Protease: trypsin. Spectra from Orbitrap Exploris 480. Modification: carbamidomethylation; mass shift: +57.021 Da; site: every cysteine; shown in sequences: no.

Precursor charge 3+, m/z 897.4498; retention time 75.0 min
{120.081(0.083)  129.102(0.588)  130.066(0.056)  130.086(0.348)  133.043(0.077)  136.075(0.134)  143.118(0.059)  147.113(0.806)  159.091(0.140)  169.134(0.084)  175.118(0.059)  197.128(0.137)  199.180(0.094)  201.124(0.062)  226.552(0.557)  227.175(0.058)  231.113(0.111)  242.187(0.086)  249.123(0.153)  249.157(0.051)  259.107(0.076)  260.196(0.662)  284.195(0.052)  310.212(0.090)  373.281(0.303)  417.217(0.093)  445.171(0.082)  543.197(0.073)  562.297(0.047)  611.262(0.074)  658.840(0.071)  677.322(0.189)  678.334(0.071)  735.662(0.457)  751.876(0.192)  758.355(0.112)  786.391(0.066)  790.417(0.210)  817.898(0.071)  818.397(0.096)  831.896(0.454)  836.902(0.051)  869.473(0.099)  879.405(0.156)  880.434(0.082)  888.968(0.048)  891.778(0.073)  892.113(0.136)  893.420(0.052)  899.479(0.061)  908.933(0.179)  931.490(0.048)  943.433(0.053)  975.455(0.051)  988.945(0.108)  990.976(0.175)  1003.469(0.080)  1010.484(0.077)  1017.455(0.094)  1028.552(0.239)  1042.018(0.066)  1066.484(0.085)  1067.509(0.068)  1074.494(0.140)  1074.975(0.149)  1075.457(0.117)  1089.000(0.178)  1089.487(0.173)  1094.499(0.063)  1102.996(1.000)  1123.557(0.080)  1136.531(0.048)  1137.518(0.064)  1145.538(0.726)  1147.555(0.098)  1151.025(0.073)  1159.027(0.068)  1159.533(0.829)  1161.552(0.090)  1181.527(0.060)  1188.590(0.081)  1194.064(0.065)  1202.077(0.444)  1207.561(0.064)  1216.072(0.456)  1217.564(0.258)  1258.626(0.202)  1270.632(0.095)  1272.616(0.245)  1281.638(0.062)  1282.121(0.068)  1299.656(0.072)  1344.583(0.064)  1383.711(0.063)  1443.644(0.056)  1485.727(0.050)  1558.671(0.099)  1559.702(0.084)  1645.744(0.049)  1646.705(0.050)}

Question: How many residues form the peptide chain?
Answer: 22 amino acid residues.

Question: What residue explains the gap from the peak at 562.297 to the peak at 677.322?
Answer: The gap is 115.025, which matches aspartate (D), residue mass 115.027.

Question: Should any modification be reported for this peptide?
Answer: No, there is none to report.

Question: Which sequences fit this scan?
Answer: YIREDRWPTVWCPGCGNGIILK, probability 0.99

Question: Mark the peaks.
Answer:
ion	m/z
b_18(2+)	1102.996
b_19(2+)	1159.533
y_1	147.113
y_2	260.196
y_1-18	129.102
b_20(2+)	1216.072
b_12(2+)	831.896
y_1-17	130.086
y_3	373.281
b_21(2+)	1272.616
y_10	1028.552
b_11(2+)	751.876
b_5	677.322
b_14(2+)	908.933
b_17(2+)	1074.494
W immonium	159.091
parent-17(3+) M+1	892.113
Y immonium	136.075
b_15(2+)	988.945
b_16(2+)	1017.455
internal-II-28	199.180
b_6(2+)	417.217
y_2-18	242.187
y_11	1188.590
C(cam) immonium	133.043
b_19-17(2+)	1151.025
parent-17(3+)	891.778
internal-PGCGNG	543.197
b_10-17	1299.656
b_10(2+)	658.840
b_20-17(2+)	1207.561
internal-TV	201.124
internal-II	227.175
internal-GII	284.195
a_2	249.157
b_11-17	1485.727
b_12-17	1645.744
y_9	931.490
b_4	562.297

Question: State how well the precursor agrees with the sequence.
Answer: Theoretical m/z = 897.4492, thus error = +0.7 ppm.

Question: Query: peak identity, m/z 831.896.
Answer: m/z 831.896 is due to b_12(2+), that is, the first 12 residues (YIREDRWPTVWC), charge 2+.

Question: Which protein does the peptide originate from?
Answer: 2-oxoacid:ferredoxin oxidoreductase, beta subunit (Ferpe_1137, H9UCJ5), residues 9 to 30.